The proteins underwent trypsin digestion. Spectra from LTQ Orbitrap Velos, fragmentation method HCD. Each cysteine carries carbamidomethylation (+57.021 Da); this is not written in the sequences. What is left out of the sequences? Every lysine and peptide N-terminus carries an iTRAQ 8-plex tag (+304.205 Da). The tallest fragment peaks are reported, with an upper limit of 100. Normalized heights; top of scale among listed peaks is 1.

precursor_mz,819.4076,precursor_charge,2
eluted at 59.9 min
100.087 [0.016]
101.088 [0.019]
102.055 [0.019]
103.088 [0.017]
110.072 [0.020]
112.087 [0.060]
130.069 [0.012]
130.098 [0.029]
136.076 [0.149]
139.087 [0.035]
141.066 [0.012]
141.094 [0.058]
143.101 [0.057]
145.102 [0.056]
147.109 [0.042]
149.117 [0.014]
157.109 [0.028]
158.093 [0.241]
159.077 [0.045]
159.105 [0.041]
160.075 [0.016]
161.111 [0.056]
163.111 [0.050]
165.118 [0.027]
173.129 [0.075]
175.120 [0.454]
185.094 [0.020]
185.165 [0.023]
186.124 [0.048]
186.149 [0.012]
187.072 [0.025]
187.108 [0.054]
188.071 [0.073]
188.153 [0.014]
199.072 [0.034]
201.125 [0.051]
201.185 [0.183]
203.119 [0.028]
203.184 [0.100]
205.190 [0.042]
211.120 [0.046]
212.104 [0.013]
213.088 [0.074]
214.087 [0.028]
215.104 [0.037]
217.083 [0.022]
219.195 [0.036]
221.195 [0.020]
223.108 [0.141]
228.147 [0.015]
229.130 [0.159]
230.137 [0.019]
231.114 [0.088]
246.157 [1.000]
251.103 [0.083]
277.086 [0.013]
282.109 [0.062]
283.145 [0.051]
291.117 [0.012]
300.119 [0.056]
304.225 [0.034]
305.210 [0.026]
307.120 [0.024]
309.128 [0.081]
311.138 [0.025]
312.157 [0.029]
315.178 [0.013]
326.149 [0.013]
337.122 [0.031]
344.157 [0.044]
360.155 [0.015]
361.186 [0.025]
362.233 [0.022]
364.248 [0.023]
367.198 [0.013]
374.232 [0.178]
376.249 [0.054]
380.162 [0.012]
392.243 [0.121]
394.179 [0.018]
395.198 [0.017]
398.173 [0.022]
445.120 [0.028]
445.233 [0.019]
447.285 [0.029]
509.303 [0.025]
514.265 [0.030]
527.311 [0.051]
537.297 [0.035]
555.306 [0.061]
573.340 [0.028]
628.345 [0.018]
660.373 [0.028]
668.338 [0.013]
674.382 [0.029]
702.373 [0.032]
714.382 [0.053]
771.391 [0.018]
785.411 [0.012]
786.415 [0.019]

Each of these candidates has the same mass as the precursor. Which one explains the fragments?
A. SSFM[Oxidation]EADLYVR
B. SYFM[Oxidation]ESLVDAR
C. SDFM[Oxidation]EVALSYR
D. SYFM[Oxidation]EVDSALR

B = SYFM[Oxidation]ESLVDAR. The b and y ion matches total 2 for A, 9 for B, 2 for C and 6 for D.

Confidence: 99%
Peak assignments:
- E immonium, 102.055
- R-17 immonium, 112.087
- Y immonium, 136.076
- y1-18, 157.109
- y1-17, 158.093
- int. DA-28, 159.077
- int. SL-28, 173.129
- y1, 175.120
- int. DA, 187.072
- int. VD-28, 187.108
- int. ES-18, 199.072
- int. SL, 201.125
- int. VD, 215.104
- int. ES, 217.083
- y2-18, 228.147
- y2-17, 229.130
- y2-17 M+1, 230.137
- y2, 246.157
- int. M[Oxidation]E, 277.086
- int. YF-28, 283.145
- cleaved tag, 305.210
- int. YF, 311.138
- y3-17, 344.157
- y3, 361.186
- a1, 364.248
- b1, 392.243
- y7(2+), 395.198
- a2, 527.311
- b2-18, 537.297
- b2, 555.306
- y5, 573.340
- y6, 660.373
- a3, 674.382
- b3, 702.373
- y7-18, 771.391
- b4-64, 785.411